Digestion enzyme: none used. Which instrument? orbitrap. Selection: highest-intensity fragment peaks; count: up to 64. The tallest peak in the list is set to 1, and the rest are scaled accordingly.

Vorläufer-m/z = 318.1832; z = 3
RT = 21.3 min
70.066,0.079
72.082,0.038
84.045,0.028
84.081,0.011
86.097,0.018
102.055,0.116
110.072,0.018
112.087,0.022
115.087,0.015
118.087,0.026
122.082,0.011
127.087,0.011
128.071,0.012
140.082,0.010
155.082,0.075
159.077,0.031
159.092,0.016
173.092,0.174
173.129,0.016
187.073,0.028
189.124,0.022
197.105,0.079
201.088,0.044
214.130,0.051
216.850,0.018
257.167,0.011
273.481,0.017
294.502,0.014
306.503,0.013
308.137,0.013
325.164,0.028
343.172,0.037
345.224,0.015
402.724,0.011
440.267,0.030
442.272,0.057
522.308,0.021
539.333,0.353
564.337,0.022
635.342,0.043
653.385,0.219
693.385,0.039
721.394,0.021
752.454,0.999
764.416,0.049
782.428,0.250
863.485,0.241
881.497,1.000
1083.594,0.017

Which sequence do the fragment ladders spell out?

The 3+ precursor at m/z 318.1832 corresponds to a neutral mass of 951.528 Da.

y ladder as read from the C-terminus, with water plus a proton (19.018) as the base:
y1 118.087: +99.069 = V
y2 189.124: +71.037 = A
y3 345.224: +156.100 = R
y5 539.333: +194.109 = maybe P + P
y7 752.454: +213.121 = tentatively G + R, or N + V, order unknown
y8 881.497: +129.043 = E
Remainder from the last y ion to MH+: 71.04 = A

b series, read from the N-terminus, starting from a proton (1.007):
b2 201.088: +200.081 = tentatively A + E, or C + P, order unknown
b? 764.416: +563.328 = residues left unassigned
MH+ less water exceeds the last b ion by 170.11, corresponding to tentatively A + V, or G + L/I, order unknown

What the steps support is AE[213.121 Da][194.109 Da]RAV; they leave the rest open.

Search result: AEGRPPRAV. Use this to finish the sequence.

GR accounts for the 213.121 gap (calc. 213.123).
PP accounts for the 194.109 gap (calc. 194.106).
Calculated mass 951.525 Da; observed 951.528 Da.

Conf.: 99%
Labelled peaks: y8 = 881.497 | y7 = 752.454 | y5 = 539.333 | y8-H2O = 863.485 | a2 = 173.092 | imm(E) = 102.055 | imm(P) = 70.066 | int GR = 214.130 | b7 = 764.416 | b2 = 201.088 | imm(V) = 72.082 | int EGR = 343.172 | int EG-CO = 159.077 | int EGR-H2O = 325.164 | imm(E-H2O) = 84.045 | int EG = 187.073 | y1 = 118.087 | imm(R-NH3) = 112.087 | y2 = 189.124 | y5-NH3 = 522.308 | y3 = 345.224 | y8^3 = 294.502